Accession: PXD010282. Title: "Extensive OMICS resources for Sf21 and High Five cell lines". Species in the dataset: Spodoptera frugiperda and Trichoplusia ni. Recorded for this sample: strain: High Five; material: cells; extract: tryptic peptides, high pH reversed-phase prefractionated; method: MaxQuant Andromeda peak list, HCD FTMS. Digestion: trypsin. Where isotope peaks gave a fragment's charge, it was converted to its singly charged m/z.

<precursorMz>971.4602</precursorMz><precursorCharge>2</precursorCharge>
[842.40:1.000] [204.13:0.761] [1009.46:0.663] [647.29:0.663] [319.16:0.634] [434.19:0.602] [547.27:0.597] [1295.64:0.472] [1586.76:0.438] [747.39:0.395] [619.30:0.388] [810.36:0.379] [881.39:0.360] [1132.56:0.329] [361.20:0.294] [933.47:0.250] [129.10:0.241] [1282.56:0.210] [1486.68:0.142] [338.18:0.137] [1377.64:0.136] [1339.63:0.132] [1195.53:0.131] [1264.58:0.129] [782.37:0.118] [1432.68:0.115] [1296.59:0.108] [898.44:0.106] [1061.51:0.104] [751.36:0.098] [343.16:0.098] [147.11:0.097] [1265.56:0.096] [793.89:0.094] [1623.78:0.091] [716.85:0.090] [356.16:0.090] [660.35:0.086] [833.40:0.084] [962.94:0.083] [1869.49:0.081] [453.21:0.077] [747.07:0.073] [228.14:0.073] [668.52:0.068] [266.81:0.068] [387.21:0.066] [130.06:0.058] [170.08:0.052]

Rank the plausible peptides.
(pyro)-QFPPGHYAQWSILDDGK, very high, 99%

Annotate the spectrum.
129.10 → y1-18
147.11 → y1
204.13 → y2
319.16 → y3
356.16 → b3
434.19 → y4
453.21 → b4
547.27 → y5
619.30 → a6
647.29 → b6
660.35 → y6
716.85 → y12^2
747.39 → y7
793.89 → y14^2
810.36 → b7
833.40 → y15-18^2
842.40 → y15^2
881.39 → b8
933.47 → y8
962.94 → precursor-17^2
1009.46 → b9
1061.51 → y9
1132.56 → y10
1195.53 → b10
1264.58 → b11-18
1265.56 → b11-17
1282.56 → b11
1295.64 → y11
1377.64 → b12-18
1432.68 → y12
1586.76 → y14
1623.78 → b14

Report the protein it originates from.
Asparagine synthetase [glutamine-hydrolyzing] (SFRICE_007934, A0A2H1V6T3, Spodoptera frugiperda), residues 186 to 202; it is shared, with other genes numbering 1.